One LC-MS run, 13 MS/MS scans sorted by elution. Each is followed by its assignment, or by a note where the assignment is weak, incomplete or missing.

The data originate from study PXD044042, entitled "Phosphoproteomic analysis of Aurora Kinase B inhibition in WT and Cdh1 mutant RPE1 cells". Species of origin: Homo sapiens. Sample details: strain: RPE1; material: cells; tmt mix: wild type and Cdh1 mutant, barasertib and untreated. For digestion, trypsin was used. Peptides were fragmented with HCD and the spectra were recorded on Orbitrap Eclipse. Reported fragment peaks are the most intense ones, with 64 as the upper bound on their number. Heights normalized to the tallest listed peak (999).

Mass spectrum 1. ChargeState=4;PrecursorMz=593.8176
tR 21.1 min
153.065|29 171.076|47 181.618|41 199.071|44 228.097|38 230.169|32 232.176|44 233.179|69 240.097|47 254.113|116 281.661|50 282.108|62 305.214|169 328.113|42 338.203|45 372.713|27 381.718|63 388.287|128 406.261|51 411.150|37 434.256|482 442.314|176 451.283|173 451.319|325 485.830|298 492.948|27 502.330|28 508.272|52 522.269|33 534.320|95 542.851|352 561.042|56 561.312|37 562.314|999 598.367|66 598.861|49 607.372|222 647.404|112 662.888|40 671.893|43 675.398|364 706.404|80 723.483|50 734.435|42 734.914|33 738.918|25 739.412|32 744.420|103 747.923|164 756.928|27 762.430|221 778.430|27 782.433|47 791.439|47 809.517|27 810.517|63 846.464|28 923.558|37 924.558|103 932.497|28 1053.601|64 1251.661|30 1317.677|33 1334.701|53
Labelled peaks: 451.319 [y1+]; 442.314 [y2++]; 485.830 [y3++]; 542.851 [y4++]; 607.372 [y5++]; 671.893 [y6++]; 434.256 [b1+]; 562.314 [b2+]; 675.398 [b3+]; 762.430 [b4+]; 598.367 [y5-H2O++]; 598.861 [y5-NH3++]; 662.888 [y6-H2O++]; 706.404 [y7-H3PO4++]; 756.928 [y8-H3PO4++]; 744.420 [b4-H2O+]; 932.497 [b6-H3PO4+]; 406.261 [a1+]; 534.320 [a2+]; 647.404 [a3+]; 734.435 [a4+]; 305.214 [tag ion]
Peptide candidates:
  (tmtpro)-EQLSTS(ph)EENSK(tmtpro)K(tmtpro) - 0.98
Calculated mass: 2371.2454 Da
Precursor neutral mass: 2371.241 Da

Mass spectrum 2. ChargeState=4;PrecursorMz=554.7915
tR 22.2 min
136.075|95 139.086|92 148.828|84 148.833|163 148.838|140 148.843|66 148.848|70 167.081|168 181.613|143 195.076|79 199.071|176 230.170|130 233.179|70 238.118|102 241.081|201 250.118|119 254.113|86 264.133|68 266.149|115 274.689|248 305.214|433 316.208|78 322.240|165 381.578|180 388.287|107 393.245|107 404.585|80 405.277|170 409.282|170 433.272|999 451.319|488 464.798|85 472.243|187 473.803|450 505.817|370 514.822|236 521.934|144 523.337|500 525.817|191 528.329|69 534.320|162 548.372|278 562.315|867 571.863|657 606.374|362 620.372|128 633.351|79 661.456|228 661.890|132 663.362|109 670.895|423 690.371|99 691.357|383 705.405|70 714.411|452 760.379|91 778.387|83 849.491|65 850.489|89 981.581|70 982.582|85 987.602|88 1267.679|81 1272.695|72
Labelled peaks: 451.319 [y1+]; 661.456 [y3+]; 409.282 [y4++]; 473.803 [y5++]; 316.208 [y5+++]; 523.337 [y6++]; 571.863 [y7++]; 381.578 [y7+++]; 433.272 [b1+]; 562.315 [b2+]; 691.357 [b3+]; 778.387 [b4+]; 464.798 [y5-H2O++]; 514.822 [y6-NH3++]; 606.374 [y8-H3PO4++]; 670.895 [y9-H3PO4++]; 714.411 [y10-H3PO4++]; 760.379 [b4-H2O+]; 405.277 [a1+]; 534.320 [a2+]; 663.362 [a3+]; 305.214 [tag ion]
Peptide candidates:
  (tmtpro)-QEESES(ph)PVERPLK(tmtpro) - 0.99
Calculated mass: 2215.1383 Da
Precursor neutral mass: 2215.137 Da

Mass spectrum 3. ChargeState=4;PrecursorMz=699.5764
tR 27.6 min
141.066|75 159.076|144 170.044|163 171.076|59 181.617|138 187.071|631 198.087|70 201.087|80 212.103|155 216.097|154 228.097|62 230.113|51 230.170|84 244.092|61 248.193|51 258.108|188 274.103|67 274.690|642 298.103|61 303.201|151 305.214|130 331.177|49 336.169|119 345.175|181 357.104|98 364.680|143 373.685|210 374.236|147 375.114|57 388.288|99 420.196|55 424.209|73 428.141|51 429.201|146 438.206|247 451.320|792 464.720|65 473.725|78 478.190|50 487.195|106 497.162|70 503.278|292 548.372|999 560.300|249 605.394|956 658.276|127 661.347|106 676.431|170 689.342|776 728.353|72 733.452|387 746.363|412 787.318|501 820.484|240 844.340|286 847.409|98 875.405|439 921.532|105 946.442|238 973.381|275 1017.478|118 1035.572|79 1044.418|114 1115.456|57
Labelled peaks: 451.320 [y1+]; 548.372 [y2+]; 274.690 [y2++]; 605.394 [y3+]; 303.201 [y3++]; 676.431 [y4+]; 733.452 [y5+]; 820.484 [y6+]; 921.532 [y7+]; 1035.572 [y8+]; 658.276 [b3+]; 787.318 [b4+]; 844.340 [b5+]; 973.381 [b6+]; 1044.418 [b7+]; 1115.456 [b8+]; 503.278 [b2-H3PO4+]; 560.300 [b3-H3PO4+]; 689.342 [b4-H3PO4+]; 746.363 [b5-H3PO4+]; 875.405 [b6-H3PO4+]; 946.442 [b7-H3PO4+]; 1017.478 [b8-H3PO4+]; 141.066 [int AS-H2O]; 159.076 [int AS]; 187.071 [int EG]; 198.087 [int NT-H2O]; 201.087 [int EA]; 212.103 [int AAS-H2O]; 216.097 [int NT]; 230.113 [int AAS]; 244.092 [int GEG]; 258.108 [int GEA]; 274.103 [int SAD]; 375.114 [int DDGS]; 305.214 [tag ion]
Peptide candidates:
  (tmtpro)-S(ph)EGEGEAASADDGSLNTSGAGPK(tmtpro) - 0.99
Calculated mass: 2794.2791 Da
Precursor neutral mass: 2794.276 Da

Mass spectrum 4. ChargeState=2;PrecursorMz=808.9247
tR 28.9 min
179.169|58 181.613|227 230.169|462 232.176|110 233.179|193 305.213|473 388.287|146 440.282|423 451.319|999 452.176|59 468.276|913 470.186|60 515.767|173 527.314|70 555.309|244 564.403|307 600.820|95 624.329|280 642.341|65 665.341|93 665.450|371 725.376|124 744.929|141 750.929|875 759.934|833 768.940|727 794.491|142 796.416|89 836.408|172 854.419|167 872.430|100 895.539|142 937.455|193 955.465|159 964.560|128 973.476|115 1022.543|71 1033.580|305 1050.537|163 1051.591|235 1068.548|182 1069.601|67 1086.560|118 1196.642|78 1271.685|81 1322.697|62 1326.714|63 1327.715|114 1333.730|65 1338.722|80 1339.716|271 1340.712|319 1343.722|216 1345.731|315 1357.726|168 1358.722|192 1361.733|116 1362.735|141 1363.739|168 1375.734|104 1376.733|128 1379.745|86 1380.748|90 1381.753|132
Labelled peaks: 451.319 [y1+]; 564.403 [y2+]; 665.450 [y3+]; 794.491 [y4+]; 895.539 [y5+]; 468.276 [b1+]; 555.309 [b2+]; 964.560 [y6-H3PO4+]; 1051.591 [y7-H3PO4+]; 624.329 [b3-H3PO4+]; 725.376 [b4-H3PO4+]; 854.419 [b5-H3PO4+]; 955.465 [b6-H3PO4+]; 1068.548 [b7-H3PO4+]; 440.282 [a1+]; 527.314 [a2+]; 759.934 [precursor-H3PO4++]; 305.213 [tag ion]
Peptide candidates:
  (tmtpro)-YSS(ph)TETLK(tmtpro) - 0.65
  (tmtpro)-YSST(ph)ETLK(tmtpro) - 0.35
The peaks do not settle the modification site.
Precursor neutral mass: 1615.835 Da

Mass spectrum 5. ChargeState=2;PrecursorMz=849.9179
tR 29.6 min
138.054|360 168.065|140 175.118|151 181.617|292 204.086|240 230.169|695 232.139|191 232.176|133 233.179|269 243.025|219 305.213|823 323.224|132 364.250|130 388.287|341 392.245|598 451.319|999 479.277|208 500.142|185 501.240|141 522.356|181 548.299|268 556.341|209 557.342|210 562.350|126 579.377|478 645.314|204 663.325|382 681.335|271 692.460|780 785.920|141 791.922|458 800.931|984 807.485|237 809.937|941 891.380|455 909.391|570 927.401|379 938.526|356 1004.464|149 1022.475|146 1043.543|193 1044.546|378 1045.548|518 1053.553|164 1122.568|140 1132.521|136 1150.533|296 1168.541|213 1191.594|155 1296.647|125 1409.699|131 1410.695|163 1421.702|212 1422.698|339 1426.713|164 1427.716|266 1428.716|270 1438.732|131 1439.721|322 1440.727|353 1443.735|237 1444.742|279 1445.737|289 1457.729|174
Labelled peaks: 451.319 [y1+]; 579.377 [y2+]; 692.460 [y3+]; 807.485 [y4+]; 938.526 [y5+]; 1053.553 [y6+]; 392.245 [b1+]; 479.277 [b2+]; 562.350 [y2-NH3+]; 1122.568 [y7-H3PO4+]; 548.299 [b3-H3PO4+]; 663.325 [b4-H3PO4+]; 909.391 [b6-H3PO4+]; 1022.475 [b7-H3PO4+]; 1150.533 [b8-H3PO4+]; 364.250 [a1+]; 800.931 [precursor-H3PO4++]; 305.213 [tag ion]
Peptide candidates:
  (tmtpro)-SSS(ph)DMDLQK(tmtpro) - 0.98
Calculated mass: 1697.8192 Da
Precursor neutral mass: 1697.821 Da

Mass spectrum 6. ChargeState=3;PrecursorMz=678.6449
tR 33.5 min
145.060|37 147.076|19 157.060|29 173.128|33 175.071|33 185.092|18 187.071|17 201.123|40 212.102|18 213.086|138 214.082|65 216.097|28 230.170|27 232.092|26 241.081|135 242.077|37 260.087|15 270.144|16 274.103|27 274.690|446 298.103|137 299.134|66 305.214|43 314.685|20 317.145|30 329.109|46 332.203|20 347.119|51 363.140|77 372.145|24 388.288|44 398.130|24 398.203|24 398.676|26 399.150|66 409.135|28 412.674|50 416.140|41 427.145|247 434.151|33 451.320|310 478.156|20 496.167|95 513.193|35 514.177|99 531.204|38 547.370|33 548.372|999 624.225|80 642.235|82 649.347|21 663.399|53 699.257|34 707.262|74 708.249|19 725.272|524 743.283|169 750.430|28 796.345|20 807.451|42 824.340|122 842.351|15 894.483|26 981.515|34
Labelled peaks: 451.320 [y1+]; 548.372 [y2+]; 274.690 [y2++]; 663.399 [y3+]; 332.203 [y3++]; 750.430 [y4+]; 807.451 [y5+]; 894.483 [y6+]; 981.515 [y7+]; 241.081 [b2-H3PO4+]; 298.103 [b3-H3PO4+]; 427.145 [b4-H3PO4+]; 514.177 [b5-H3PO4+]; 642.235 [b6-H3PO4+]; 743.283 [b7-H3PO4+]; 842.351 [b8-H3PO4+]; 145.060 [int SG]; 147.076 [int SS-CO]; 157.060 [int SS-H2O]; 173.128 [int TV-CO]; 175.071 [int SS]; 185.092 [int DP-CO]; 187.071 [int EG]; 201.123 [int TV]; 213.086 [int DP]; 214.082 [int SSG-H2O]; 216.097 [int SQ]; 232.092 [int SSG]; 242.077 [int GSD-H2O]; 260.087 [int GSD]; 274.103 [int GES]; 299.134 [int SQT-H2O]; 317.145 [int SQT]; 347.119 [int SGSD]; 305.214 [tag ion]
Peptide candidates:
  (ac)-S(ph)EGESQTVLSSGSDPK(tmtpro) - 0.99
Calculated mass: 2032.9163 Da
Precursor neutral mass: 2032.913 Da

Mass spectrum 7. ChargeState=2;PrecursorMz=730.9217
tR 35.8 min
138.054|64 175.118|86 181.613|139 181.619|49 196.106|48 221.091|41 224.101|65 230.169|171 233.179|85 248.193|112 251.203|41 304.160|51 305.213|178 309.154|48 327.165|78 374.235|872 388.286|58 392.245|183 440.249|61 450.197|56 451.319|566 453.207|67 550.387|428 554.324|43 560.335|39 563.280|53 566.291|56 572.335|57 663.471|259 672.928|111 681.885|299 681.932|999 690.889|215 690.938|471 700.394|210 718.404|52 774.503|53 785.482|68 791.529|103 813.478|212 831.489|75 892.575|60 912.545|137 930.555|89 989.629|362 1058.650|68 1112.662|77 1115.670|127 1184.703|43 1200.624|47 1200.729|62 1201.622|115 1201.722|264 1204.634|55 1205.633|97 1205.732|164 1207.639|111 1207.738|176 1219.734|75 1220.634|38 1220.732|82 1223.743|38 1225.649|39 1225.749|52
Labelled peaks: 451.319 [y1+]; 550.387 [y2+]; 663.471 [y3+]; 791.529 [y4+]; 892.575 [y5+]; 989.629 [y6+]; 774.503 [y4-NH3+]; 572.335 [b3-H3PO4+]; 700.394 [b4-H3PO4+]; 813.478 [b5-H3PO4+]; 912.545 [b6-H3PO4+]; 681.932 [precursor-H3PO4++]; 309.154 [int PTQ-H2O]; 327.165 [int PTQ]; 440.249 [int PTQI]; 305.213 [tag ion]
Peptide candidates:
  (tmtpro)-S(ph)PTQIVK(tmtpro) - 0.99
Calculated mass: 1459.8297 Da
Precursor neutral mass: 1459.829 Da

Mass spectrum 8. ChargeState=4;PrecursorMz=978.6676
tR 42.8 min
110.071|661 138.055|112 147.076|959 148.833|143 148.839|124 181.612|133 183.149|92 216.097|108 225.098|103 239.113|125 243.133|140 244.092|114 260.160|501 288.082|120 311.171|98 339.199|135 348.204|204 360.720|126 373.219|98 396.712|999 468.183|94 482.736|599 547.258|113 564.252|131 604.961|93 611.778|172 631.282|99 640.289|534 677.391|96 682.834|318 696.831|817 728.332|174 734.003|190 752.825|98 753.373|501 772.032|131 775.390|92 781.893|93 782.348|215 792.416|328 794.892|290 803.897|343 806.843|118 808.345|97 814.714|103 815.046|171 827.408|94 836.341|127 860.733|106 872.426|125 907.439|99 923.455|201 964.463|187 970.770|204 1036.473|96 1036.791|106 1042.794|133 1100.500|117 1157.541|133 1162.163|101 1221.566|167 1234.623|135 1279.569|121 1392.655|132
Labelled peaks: 147.076 [y1+]; 260.160 [y2+]; 677.391 [b3+]; 339.199 [b3++]; 792.416 [b4+]; 396.712 [b4++]; 964.463 [b6+]; 482.736 [b6++]; 547.258 [b7++]; 611.778 [b8++]; 1279.569 [b9+]; 640.289 [b9++]; 1392.655 [b10+]; 696.831 [b10++]; 753.373 [b11++]; 803.897 [b12++]; 872.426 [b13++]; 243.133 [y2-NH3+]; 775.390 [b4-NH3+]; 631.282 [b9-H2O++]; 794.892 [b12-H2O++]; 1100.500 [b17-H3PO4++]; 1221.566 [b19-H3PO4++]; 216.097 [int SQ]; 225.098 [int HS]; 239.113 [int TH]; 244.092 [int QD]; 288.082 [int DDG]; 468.183 [int HSQD]; 110.071 [imm H]
Peptide candidates:
  (tmtpro)-TRDDGDEEGLLTHS(ph)EEELEHSQDTDADDGALQ - 0.85
Calculated mass: 3910.6463 Da
Precursor neutral mass: 3910.641 Da

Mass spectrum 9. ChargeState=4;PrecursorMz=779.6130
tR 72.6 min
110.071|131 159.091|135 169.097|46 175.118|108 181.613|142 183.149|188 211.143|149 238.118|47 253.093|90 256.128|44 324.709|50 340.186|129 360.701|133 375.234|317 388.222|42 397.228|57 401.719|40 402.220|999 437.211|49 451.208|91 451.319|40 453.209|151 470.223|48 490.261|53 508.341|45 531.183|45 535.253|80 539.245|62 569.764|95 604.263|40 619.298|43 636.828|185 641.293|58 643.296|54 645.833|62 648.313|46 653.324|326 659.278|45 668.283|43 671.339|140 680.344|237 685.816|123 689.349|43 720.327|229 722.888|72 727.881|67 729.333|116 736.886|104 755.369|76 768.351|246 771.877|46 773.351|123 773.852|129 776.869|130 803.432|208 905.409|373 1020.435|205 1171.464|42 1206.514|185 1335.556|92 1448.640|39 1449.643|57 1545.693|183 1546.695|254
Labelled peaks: 175.118 [y1+]; 375.234 [y3+]; 490.261 [y4+]; 653.324 [y5+]; 768.351 [y6+]; 905.409 [y7+]; 453.209 [y7++]; 1020.435 [y8+]; 1206.514 [y9+]; 1335.556 [y10+]; 668.283 [y10++]; 1448.640 [y11+]; 1545.693 [y12+]; 773.351 [y12++]; 360.701 [b4++]; 451.208 [b5++]; 535.253 [b7++]; 685.816 [b10++]; 729.333 [b11++]; 659.278 [y10-H2O++]; 803.432 [b5-H3PO4+]; 402.220 [b5-H3PO4++]; 569.764 [b8-H2O++]; 619.298 [b9-H2O++]; 636.828 [b10-H3PO4++]; 680.344 [b11-H3PO4++]; 720.327 [b11-H2O++]; 736.886 [b12-H3PO4++]; 776.869 [b12-H2O++]; 169.097 [int PA]; 183.149 [int IP-CO]; 211.143 [int IP]; 238.118 [int PAS-H2O]; 253.093 [int DH]; 256.128 [int PAS]; 340.186 [int PLE]; 470.223 [int PASVD]; 531.183 [int DHDY]; 641.293 [int PLEWD]; 110.071 [imm H]; 159.091 [imm W]; 773.852 [y12++ iso1]; 1449.643 [y11+ iso1]; 1546.695 [y12+ iso1]
Peptide candidates:
  (tmtpro)-SGRDT(ph)PASVDSIPLEWDHDYDLSR - 0.98
Calculated mass: 3114.4256 Da
Precursor neutral mass: 3114.423 Da

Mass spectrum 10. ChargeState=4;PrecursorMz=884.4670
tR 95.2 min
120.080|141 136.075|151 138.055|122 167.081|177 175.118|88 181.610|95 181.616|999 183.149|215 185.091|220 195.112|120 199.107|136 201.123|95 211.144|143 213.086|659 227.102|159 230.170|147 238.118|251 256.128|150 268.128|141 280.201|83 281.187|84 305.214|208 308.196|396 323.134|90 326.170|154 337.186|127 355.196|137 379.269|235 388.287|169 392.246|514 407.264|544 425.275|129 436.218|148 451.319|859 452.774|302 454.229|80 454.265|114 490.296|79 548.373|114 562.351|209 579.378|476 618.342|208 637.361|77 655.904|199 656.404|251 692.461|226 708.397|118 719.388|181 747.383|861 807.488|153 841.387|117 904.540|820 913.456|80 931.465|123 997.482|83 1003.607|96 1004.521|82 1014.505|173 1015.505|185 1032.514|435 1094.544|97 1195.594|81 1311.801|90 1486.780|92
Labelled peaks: 451.319 [y1+]; 579.378 [y2+]; 692.461 [y3+]; 807.488 [y4+]; 904.540 [y5+]; 452.774 [y5++]; 1003.607 [y6+]; 655.904 [y9++]; 392.246 [b1+]; 618.342 [b3+]; 747.383 [b4+]; 931.465 [b6+]; 1032.514 [b7+]; 562.351 [y2-NH3+]; 913.456 [b6-H2O+]; 1014.505 [b7-H2O+]; 719.388 [a4+]; 1004.521 [a7+]; 167.081 [int PS-H2O]; 183.149 [int PI-CO]; 185.091 [int PS]; 195.112 [int PP]; 199.107 [int TP]; 201.123 [int TV]; 211.144 [int PI]; 213.086 [int PD]; 227.102 [int PE]; 238.118 [int TPG-H2O]; 256.128 [int TPG]; 308.196 [int PPI]; 326.170 [int PDI]; 355.196 [int PGTV]; 407.264 [int PPIV]; 454.229 [int PDIQ]; 454.265 [int PGTVV]; 305.214 [tag ion]; 656.404 [y9++ iso1]; 1015.505 [b7-H2O+ iso1]
Peptide candidates:
  (tmtpro)-SPEEPSTPGTVVSSPSIST(ph)PPIVPDIQK(tmtpro) - 0.30
  (tmtpro)-SPEEPSTPGTVVSS(ph)PSISTPPIVPDIQK(tmtpro) - 0.20
  (tmtpro)-SPEEPSTPGT(ph)VVSSPSISTPPIVPDIQK(tmtpro) - 0.15
  (tmtpro)-SPEEPSTPGTVVSSPSIS(ph)TPPIVPDIQK(tmtpro) - 0.15
The peaks do not settle the modification site.
Precursor neutral mass: 3533.839 Da

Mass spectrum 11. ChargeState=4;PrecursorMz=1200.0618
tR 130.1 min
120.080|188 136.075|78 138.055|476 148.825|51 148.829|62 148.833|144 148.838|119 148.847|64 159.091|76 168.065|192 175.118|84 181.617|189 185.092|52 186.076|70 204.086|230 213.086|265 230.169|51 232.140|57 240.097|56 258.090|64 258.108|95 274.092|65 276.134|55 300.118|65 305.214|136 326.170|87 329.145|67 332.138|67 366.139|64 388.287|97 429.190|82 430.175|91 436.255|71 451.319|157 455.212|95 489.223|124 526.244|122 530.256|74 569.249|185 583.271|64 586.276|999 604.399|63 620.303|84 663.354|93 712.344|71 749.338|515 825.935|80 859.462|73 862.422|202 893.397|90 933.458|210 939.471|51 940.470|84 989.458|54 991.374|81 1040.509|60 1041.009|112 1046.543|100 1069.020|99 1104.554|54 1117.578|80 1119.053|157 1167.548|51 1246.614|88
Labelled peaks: 175.118 [y1+]; 232.140 [y2+]; 489.223 [y4+]; 586.276 [y5+]; 749.338 [y6+]; 862.422 [y7+]; 933.458 [y8+]; 1046.543 [y9+]; 1117.578 [y10+]; 1246.614 [y11+]; 436.255 [b1+]; 991.374 [b6+]; 712.344 [b7++]; 989.458 [b12++]; 1167.548 [b16++]; 569.249 [y5-NH3+]; 620.303 [b3-H3PO4+]; 893.397 [b6-H3PO4+]; 663.354 [b7-H3PO4++]; 825.935 [b10-H3PO4++]; 940.470 [b12-H3PO4++]; 1040.509 [b14-H3PO4++]; 1069.020 [b15-H3PO4++]; 185.092 [int SP]; 213.086 [int PD]; 240.097 [int EQ-H2O]; 258.090 [int PC(cam)]; 258.108 [int EQ]; 276.134 [int FQ]; 300.118 [int SPD]; 326.170 [int PID]; 329.145 [int QEA]; 455.212 [int PDIE]; 583.271 [int PDIEQ]; 120.080 [imm F]; 136.075 [imm Y]; 159.091 [imm W]; 305.214 [tag ion]; 1041.009 [b14-H3PO4++ iso1]
Peptide candidates:
  (tmtpro)-MS(ph)DSADK(tmtpro)PIDNDAEGVWSPDIEQSFQEALAIYPPC(cam)GR - 0.75
  (tmtpro)-MSDS(ph)ADK(tmtpro)PIDNDAEGVWSPDIEQSFQEALAIYPPC(cam)GR - 0.20
The peaks do not settle the modification site.
Precursor neutral mass: 4796.218 Da

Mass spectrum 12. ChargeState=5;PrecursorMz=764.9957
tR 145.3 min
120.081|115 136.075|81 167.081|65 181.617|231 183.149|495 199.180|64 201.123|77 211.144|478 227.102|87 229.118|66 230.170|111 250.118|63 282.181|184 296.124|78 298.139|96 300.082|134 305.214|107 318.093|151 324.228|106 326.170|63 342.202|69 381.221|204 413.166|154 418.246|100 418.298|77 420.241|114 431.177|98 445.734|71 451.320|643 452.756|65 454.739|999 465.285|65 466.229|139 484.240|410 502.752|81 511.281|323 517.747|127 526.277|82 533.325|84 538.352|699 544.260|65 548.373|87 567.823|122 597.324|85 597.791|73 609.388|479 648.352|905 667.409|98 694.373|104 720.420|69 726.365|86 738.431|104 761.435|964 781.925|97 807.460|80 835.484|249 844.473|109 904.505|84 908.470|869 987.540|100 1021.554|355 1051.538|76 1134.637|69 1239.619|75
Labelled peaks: 451.320 [y1+]; 538.352 [y2+]; 609.388 [y3+]; 738.431 [y4+]; 835.484 [y5+]; 418.246 [y5++]; 420.241 [b1+]; 533.325 [b2+]; 648.352 [b3+]; 761.435 [b4+]; 908.470 [b5+]; 1021.554 [b6+]; 1134.637 [b7+]; 720.420 [y4-H2O+]; 904.505 [y6-H3PO4+]; 452.756 [y6-H3PO4++]; 1051.538 [y7-H3PO4+]; 526.277 [y7-H3PO4++]; 1239.619 [y9-H3PO4+]; 781.925 [y12-H3PO4++]; 844.473 [b5-CH4SO+]; 183.149 [int LP-CO]; 201.123 [int SL]; 211.144 [int LP]; 227.102 [int PE]; 229.118 [int LD]; 282.181 [int PLA]; 298.139 [int PEA]; 300.082 [int DDS-H2O]; 318.093 [int DDS]; 324.228 [int LLP]; 326.170 [int DPL]; 342.202 [int LDL]; 431.177 [int LDDS]; 484.240 [int PLASD]; 305.214 [tag ion]
Peptide candidates:
  (tmtpro)-DLDLM(ox)LLDDSLLPLASDPLLSTM(ox)S(ph)PEASK(tmtpro) - 0.99
Calculated mass: 3819.9312 Da
Precursor neutral mass: 3819.942 Da

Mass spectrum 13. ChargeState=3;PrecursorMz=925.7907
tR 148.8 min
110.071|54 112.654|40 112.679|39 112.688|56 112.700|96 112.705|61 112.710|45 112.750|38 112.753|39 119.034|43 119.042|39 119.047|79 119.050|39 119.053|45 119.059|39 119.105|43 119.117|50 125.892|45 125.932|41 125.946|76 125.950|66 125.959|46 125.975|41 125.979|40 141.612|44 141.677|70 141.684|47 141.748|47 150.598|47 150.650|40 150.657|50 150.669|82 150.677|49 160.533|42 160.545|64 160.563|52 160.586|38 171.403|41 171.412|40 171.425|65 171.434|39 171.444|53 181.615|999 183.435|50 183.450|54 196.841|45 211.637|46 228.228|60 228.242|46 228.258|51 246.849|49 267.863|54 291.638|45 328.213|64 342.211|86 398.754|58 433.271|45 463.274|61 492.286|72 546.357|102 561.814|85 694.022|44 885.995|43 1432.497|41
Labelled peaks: 433.271 [b1+]; 546.357 [b2+]; 342.211 [b3++]; 398.754 [b4++]; 463.274 [b5++]; 561.814 [b8-H3PO4++]; 110.071 [imm H]
Peptide candidates:
  (tmtpro)-QLHLEGAS(ph)LELSDDDTESK(tmtpro) - 0.50
  (tmtpro)-QLHLEGASLELSDDDTES(ph)K(tmtpro) - 0.20
  (tmtpro)-QLHLEGASLELSDDDT(ph)ESK(tmtpro) - 0.15
  (tmtpro)-QLHLEGASLELS(ph)DDDTESK(tmtpro) - 0.10
The peaks do not settle the modification site.
Precursor neutral mass: 2774.350 Da